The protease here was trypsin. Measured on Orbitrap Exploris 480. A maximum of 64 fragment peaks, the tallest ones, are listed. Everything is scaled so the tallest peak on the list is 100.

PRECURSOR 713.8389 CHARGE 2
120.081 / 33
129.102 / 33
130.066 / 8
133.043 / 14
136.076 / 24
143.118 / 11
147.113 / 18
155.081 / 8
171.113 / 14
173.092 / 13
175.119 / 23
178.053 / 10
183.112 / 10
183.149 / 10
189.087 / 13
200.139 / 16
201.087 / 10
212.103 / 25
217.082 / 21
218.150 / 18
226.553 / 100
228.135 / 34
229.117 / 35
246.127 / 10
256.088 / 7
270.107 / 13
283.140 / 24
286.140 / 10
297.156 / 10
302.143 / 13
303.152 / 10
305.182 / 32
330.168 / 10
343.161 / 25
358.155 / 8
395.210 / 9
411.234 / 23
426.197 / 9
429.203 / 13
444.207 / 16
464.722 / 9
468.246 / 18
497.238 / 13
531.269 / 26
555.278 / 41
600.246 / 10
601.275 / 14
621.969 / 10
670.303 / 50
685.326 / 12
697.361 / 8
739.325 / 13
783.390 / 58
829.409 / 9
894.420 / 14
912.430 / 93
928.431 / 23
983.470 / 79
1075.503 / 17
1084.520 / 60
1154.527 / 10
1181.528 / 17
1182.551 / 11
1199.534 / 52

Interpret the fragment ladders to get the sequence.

In neutral form, the 2+ precursor at m/z 713.8389 has a mass of 1425.663 Da.

In the y series, reading runs from the C-terminus and begins at water plus a proton (19.018):
y1 147.113: +128.095 = K
y2 218.150: +71.037 = A
y3 305.182: +87.032 = S
y4 468.246: +163.064 = Y
y5 555.278: +87.032 = S
y6 670.303: +115.025 = D
y7 783.390: +113.087 = L/I
y8 912.430: +129.040 = E
y9 983.470: +71.040 = A
y10 1084.520: +101.050 = T
y11 1199.534: +115.014 = D
Going from the last y ion to the whole peptide (MH+): 227.14 = tentatively A + R, or L/I + N, or Q + V, order unknown

b series read N-terminus first; origin at a proton (1.007):
b(n) 228.135: +227.128 = tentatively A + R, or L/I + N, or Q + V, order unknown
b(n) 343.161: +115.026 = D
b(n) 444.207: +101.046 = T

Together the steps give <227.128>DTAELDSYSAK, with each open stretch written as its mass. L is written for L/I.

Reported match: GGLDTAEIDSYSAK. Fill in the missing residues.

GGL accounts for the 227.128 gap (calc. 227.127).
The whole peptide comes to 1425.662 Da, against 1425.663 measured.

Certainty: 0.99
Labelled peaks: [(129.102, "y1-H2O"), (136.076, "immonium Y"), (143.118, "int(GL-CO)"), (147.113, "y1"), (155.081, "int(TA-H2O)"), (171.113, "int(GL)"), (173.092, "int(TA)"), (189.087, "int(DT-CO)"), (200.139, "a3"), (201.087, "int(AE)"), (217.082, "int(DT)"), (218.150, "y2"), (228.135, "b3"), (229.117, "int(LD)"), (286.140, "int(GLD)"), (305.182, "y3"), (330.168, "int(LDT)"), (343.161, "b4"), (426.197, "b5-H2O"), (444.207, "b5"), (468.246, "y4"), (497.238, "b6-H2O"), (555.278, "y5"), (670.303, "y6"), (685.326, "y13++"), (783.390, "y7"), (894.420, "y8-H2O"), (912.430, "y8"), (983.470, "y9"), (1084.520, "y10"), (1181.528, "y11-H2O"), (1199.534, "y11")]